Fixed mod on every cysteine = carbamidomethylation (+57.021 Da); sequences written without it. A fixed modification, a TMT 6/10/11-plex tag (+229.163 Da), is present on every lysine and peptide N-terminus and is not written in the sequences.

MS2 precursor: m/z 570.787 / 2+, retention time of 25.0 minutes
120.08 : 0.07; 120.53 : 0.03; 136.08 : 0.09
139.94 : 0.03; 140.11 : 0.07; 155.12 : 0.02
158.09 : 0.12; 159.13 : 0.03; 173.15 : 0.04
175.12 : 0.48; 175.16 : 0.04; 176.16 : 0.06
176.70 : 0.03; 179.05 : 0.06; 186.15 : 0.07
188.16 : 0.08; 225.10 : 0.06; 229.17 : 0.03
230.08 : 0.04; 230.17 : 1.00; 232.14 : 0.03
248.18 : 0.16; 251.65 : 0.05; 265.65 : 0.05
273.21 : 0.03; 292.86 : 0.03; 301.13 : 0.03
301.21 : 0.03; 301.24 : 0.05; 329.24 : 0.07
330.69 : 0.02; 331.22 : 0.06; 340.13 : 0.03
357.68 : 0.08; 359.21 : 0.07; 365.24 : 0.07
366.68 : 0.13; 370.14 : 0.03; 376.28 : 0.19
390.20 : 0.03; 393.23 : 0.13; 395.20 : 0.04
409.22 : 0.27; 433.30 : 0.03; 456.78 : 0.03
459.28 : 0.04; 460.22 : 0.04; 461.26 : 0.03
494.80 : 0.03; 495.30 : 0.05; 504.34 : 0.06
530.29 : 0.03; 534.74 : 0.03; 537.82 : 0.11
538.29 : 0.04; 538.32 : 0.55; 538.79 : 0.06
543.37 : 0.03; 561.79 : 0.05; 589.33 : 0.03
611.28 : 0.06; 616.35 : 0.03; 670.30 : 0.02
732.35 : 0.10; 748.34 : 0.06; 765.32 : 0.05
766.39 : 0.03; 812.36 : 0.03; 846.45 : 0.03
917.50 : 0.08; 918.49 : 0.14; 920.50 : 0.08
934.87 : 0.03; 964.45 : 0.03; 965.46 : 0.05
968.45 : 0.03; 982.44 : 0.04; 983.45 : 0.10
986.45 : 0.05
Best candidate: YHSDFSR (likely)
Neutral mass: 1139.559 Da
Peak annotations:
  120.08 immonium F
  136.08 immonium Y
  158.09 y1-NH3
  175.12 y1
  230.17 whole tag
  340.13 int HSD
  357.68 b4-H2O++
  365.24 a1
  366.68 b4++
  393.23 b1
  409.22 y3
  530.29 b2
  589.33 a3
  611.28 y5
  732.35 b4
  748.34 y6

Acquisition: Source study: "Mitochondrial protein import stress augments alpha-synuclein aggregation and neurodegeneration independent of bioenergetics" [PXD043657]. The sample material stems from Mus musculus. Experimental condition: material: spinal cord, Triton X-100 insoluble fraction; extract: 0.5% Triton X-100 insoluble fraction. Proteins were subjected to digestion with trypsin. MS instrument: Orbitrap Fusion Lumos.